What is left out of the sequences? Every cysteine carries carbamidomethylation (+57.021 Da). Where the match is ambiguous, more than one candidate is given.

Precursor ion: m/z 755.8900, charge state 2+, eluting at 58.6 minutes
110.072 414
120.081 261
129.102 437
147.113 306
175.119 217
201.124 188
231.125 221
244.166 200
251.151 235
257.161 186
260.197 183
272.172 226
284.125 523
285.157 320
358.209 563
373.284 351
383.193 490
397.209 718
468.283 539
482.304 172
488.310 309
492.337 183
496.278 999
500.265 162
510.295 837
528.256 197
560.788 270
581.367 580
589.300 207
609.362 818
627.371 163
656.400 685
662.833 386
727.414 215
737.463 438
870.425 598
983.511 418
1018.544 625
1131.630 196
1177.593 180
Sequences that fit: {"SVFGHICSHLTPR": 0.99}
PTMs: only the fixed ones; Chemical formula: C66H103N21O18S; Error: +9.5 ppm; Share of listed intensity explained: 23%; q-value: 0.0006; Precursor neutral mass: 1509.765 Da
Peak identities:
- y1 +R, 175.119
- y2 +P, 272.172
- y7, 870.425
- y8 +I, 983.511
- y9++ +H, 560.788
- y10 +G, 1177.593
- y10++, 589.300
- y11++ +F, 662.833
- b5, 528.256
- a5, 500.265
- imm(H), 110.072
- imm(F), 120.081

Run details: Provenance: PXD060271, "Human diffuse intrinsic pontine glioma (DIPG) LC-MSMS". The sample material stems from Homo sapiens. Proteolysis: trypsin. How were the spectra acquired? On Q Exactive HF, using HCD.